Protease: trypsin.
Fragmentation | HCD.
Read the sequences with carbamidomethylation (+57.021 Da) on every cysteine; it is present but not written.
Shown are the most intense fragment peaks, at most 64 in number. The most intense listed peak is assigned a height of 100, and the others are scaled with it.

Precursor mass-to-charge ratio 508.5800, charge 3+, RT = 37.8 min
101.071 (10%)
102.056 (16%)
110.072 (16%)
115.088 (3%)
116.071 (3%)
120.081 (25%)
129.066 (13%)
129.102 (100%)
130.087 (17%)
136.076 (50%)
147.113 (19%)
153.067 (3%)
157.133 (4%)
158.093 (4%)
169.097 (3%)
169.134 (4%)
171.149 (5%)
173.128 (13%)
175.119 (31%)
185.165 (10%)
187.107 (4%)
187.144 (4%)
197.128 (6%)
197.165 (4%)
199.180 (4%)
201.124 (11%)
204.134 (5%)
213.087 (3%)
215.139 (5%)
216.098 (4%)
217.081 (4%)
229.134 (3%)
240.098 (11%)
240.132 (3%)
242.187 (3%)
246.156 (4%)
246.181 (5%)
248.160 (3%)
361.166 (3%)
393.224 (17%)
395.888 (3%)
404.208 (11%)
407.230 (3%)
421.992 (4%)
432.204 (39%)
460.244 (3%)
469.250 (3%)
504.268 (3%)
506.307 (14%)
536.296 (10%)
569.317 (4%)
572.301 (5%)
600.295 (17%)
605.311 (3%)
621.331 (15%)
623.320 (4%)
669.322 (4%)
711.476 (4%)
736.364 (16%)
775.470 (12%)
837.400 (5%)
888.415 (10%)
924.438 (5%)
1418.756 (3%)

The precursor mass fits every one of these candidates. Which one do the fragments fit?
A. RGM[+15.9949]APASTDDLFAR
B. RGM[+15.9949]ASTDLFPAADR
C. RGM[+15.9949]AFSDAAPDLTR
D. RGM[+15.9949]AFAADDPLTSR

The answer is RGM[+15.9949]APASTDDLFAR, option A. The b and y ions that match come to 11 for A, 3 for B, 4 for C and 3 for D.

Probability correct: 99%
Peak labels:
  432.204 b4
  175.119 y1
  120.081 imm(F)
  393.224 y3
  600.295 b6
  736.364 y6
  621.331 y5
  506.307 y4
  404.208 a4
  536.296 b6-CH4SO
  924.438 y8
  837.400 y7
  572.301 a6
  669.322 b7-H2O
  246.156 y2
  158.093 y1-NH3
  361.166 b3
  240.132 internal APA
  229.134 y2-NH3